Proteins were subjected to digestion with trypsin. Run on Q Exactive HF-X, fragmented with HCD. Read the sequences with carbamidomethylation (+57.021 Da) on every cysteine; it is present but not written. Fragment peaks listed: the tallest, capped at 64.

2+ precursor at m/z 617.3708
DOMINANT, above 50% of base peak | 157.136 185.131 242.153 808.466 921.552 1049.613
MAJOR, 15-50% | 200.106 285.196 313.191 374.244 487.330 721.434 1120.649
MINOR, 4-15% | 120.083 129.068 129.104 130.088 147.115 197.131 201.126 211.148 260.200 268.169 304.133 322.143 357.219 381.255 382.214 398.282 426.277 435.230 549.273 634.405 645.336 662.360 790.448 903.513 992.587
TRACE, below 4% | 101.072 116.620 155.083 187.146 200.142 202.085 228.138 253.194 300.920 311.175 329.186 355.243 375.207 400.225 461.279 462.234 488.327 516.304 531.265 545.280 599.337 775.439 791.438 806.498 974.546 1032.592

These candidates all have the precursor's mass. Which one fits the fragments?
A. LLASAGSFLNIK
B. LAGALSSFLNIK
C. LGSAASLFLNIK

Answer: B

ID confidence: confident, 99%
Ions assigned:
y7	808.47
a2	157.14
b3	242.15
y10	1049.61
b2	185.13
y8	921.55
b4	313.19
a4	285.20
y6	721.43
y3	374.24
y11	1120.65
int. AGA	200.11
y4	487.33
y5	634.41
a5	398.28
y1	147.12
y9	992.59
y3-NH3	357.22
y2	260.20
int. LS	201.13
imm F	120.08
int. AG	129.07
y1-H2O	129.10
b5	426.28
int. SSF	322.14
y1-NH3	130.09
int. SSF-H2O	304.13
int. LSSF	435.23
int. LN	228.14
y7-NH3	791.44
int. AG-CO	101.07
int. LN-CO	200.14
int. FLN	375.21
y10-NH3	1032.59
y10-H2O²⁺	516.30
y8²⁺	461.28
int. GALS	329.19
b10	974.55